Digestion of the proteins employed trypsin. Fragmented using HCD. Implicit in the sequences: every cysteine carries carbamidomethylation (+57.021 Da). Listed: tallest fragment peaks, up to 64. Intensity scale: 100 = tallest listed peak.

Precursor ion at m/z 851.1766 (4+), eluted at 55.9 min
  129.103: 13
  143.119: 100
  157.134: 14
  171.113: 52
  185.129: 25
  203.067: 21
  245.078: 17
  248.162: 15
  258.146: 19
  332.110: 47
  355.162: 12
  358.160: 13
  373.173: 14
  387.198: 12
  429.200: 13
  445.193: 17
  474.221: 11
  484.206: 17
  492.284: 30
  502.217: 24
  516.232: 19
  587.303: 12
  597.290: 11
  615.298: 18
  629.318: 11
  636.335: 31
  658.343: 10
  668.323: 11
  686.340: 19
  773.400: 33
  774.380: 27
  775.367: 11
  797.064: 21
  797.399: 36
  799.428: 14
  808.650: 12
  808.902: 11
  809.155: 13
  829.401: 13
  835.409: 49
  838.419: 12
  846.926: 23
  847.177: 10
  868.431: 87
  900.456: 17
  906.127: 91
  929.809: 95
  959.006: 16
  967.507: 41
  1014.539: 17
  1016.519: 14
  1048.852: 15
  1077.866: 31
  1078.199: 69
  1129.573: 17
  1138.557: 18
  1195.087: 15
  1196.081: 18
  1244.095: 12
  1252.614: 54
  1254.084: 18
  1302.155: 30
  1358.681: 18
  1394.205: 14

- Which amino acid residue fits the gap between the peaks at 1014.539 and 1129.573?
  Difference 115.034, in line with aspartate (D) (residue mass 115.027).

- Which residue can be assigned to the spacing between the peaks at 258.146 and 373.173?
  The gap amounts to 115.027; the matching residue is aspartate (D) at residue mass 115.027.

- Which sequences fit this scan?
  GLSDELALVDLDEDKLKGETMDLQHGSPFTK (0.99)

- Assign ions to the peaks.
  a2 143.12, y25^3+ 929.81, y24^3+ 906.13, y23^3+ 868.43, y29^3+ 13C 1078.20, y22^2+ 1252.61, b2 171.11, y22^3+ 835.41, SDE internal 332.11, y26^3+ 967.51, y21^3+ 13C 797.40, y7 773.40, y6 636.34, y29^3+ 1077.87, y4 492.28, y23^2+ 1302.16, LA internal 185.13, b5 502.22, p-17^4+ 846.93, SD internal 203.07, y21^3+ 797.06, b7 686.34, b3 258.15, y20^2+ 1138.56, b6 615.30, y24^2+ 1358.68, DE internal 245.08, LSDE internal 445.19, y9 1014.54, b5-18 484.21, y10 1129.57, y17^2+ 959.01, y2 248.16, y28^3+ 1048.85, y21^2+ 1195.09, LA-28 internal 157.13, y18^2+ 1016.52, y25^2+ 1394.21, b8 799.43, b4 373.17, y1-18 129.10, DELA internal 429.20, y15-18^2+ 829.40, DEL internal 358.16, y29^4+ 13C2 809.16, a6 587.30, y15^2+ 838.42, y22-17^2+ 1244.10, y7^2+ 387.20, b4-18 355.16, y29^4+ 808.65, b6-18 597.29, b7-18 668.32, a5 474.22, y29^4+ 13C 808.90, a7 658.34, p-17^4+ 13C 847.18